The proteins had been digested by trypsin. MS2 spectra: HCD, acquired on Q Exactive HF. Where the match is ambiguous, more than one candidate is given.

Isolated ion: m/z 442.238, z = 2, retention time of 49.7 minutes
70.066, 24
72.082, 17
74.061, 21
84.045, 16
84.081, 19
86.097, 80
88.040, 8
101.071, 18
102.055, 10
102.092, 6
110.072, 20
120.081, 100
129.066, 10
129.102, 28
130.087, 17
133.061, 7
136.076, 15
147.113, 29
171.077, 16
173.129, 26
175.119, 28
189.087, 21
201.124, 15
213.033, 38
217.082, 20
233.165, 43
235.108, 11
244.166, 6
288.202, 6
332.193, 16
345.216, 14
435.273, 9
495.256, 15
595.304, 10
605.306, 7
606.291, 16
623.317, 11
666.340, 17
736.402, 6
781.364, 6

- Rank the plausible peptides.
  FLQYGGAK [near certain]

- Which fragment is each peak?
  84.045 immonium Q-NH3, 84.081 immonium K-NH3, 86.097 immonium L/I, 101.071 immonium Q, 120.081 immonium F, 129.066 int GA, 129.102 y1-H2O, 130.087 y1-NH3, 136.076 immonium Y, 147.113 y1, 201.124 y2-NH3, 233.165 a2, 332.193 y4, 495.256 y5, 606.291 y6-NH3, 623.317 y6, 736.402 y7
Apparently also in the isolation window: TDAC[+57.0215]FIR/2 at m/z 441.71, with 175.119 y1, 217.082 b2, 288.202 y2, 435.273 y3, 595.304 y4, 666.340 y5, 781.364 y6